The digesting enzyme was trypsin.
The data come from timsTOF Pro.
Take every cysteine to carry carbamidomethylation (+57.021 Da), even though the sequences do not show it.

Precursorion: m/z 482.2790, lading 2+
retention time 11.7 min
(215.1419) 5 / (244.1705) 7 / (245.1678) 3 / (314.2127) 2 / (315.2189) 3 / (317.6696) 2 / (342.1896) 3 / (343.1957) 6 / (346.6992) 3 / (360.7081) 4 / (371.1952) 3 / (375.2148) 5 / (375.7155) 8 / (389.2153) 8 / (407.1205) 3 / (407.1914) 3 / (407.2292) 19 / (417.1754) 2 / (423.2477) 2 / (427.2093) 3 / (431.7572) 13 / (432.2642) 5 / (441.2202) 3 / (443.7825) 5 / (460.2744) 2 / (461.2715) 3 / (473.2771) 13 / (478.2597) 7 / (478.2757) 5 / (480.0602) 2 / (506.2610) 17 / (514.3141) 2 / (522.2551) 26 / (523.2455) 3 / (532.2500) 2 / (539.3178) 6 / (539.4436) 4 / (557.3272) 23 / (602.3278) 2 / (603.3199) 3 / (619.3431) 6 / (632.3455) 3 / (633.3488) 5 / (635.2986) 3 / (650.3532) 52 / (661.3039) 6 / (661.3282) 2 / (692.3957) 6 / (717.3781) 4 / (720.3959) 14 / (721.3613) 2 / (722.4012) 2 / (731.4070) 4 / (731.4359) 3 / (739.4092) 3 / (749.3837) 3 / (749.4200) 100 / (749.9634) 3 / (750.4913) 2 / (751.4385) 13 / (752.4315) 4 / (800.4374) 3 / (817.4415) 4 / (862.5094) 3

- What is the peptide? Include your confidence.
  TLVKDYPK [confident, 99%]

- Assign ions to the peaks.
  b2: 215.14
b3: 314.21
y6(2+): 375.21
KDY internal: 407.19
y3: 407.23
y7-NH3(2+): 423.25
y7(2+): 431.76
prec-H2O(2+): 473.28
VKDY internal: 506.26
y4: 522.26
b5-H2O: 539.32
b5: 557.33
y5-H2O: 632.35
y5: 650.35
a6: 692.40
b6: 720.40
y6-H2O: 731.41
y6: 749.42
b7: 817.44
y7: 862.51

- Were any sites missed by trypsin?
  No cut occurred after K4, so the count is 1.

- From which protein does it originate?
  Hemopexin (HPX, Q3SZV7), residues 329 to 336.